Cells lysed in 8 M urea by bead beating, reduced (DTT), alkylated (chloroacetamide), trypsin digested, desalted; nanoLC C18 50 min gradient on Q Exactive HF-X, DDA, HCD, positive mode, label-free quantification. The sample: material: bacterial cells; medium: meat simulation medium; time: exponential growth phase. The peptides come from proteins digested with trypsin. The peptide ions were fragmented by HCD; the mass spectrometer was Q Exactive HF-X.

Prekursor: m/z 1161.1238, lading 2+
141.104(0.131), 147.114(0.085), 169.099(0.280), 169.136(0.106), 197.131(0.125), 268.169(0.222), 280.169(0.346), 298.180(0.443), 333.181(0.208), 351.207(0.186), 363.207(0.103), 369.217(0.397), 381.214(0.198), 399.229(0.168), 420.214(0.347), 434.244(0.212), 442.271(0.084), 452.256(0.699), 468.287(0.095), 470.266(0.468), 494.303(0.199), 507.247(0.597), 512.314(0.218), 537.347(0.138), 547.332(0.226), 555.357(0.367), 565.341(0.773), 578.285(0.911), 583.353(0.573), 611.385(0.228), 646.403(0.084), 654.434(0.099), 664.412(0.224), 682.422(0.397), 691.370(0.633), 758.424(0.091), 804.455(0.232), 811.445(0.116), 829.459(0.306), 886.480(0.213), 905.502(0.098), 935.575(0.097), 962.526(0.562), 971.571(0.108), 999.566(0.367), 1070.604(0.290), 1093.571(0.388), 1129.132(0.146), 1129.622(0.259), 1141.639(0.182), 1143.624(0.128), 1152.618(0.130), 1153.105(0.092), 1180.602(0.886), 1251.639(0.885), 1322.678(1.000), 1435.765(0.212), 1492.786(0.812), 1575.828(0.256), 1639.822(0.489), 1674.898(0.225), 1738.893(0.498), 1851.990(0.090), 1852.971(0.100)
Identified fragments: 147.114 is y1 +K | 333.181 is y3 +GE | 420.214 is y4 +S | 507.247 is y5 +S | 578.285 is y6 +A | 691.370 is y7 +I | 804.455 is y8 +I | 905.502 is y9 +T | 962.526 is y10 +G | 1093.571 is y11 +M | 1180.602 is y12 +S | 1251.639 is y13 +A | 1322.678 is y14 +A | 1435.765 is y15 +L | 1492.786 is y16 +G | 1639.822 is y17 +M(ox) | 1738.893 is y18 +V | 1851.990 is y19 +I | 169.099 is b2 +AP | 268.169 is b3 +V | 369.217 is b4 +T | 470.266 is b5 +T | 583.353 is b6 +I | 682.422 is b7 +V | 829.459 is b8 +M(ox) | 886.480 is b9 +G | 999.566 is b10 +L | 1070.604 is b11 +A | 1141.639 is b12 +A | 1575.828 is y17-CH4SO | 1674.898 is y18-CH4SO | 351.207 is b4-H2O | 452.256 is b5-H2O | 565.341 is b6-H2O | 664.412 is b7-H2O | 811.445 is b8-H2O | 141.104 is a2 | 442.271 is a5 | 555.357 is a6 | 971.571 is a10 | 1152.618 is parent-NH3^2 | 169.136 is internal-PV-CO | 197.131 is internal-PV | 280.169 is internal-PVT-H2O | 298.180 is internal-PVT | 399.229 is internal-PVTT | 512.314 is internal-PVTTI | 611.385 is internal-PVTTIV
ID: APVTTIVM(ox)GLAASMGTIIASSGEK, secure
PTMs: oxidation on M8 | Formula: C99H173N25O34S2 | Monoisotopic mass: 2320.2018 Da | Precursor mass error: +13.4 ppm | Matched intensity: 89% | Observed mass: 2320.233 Da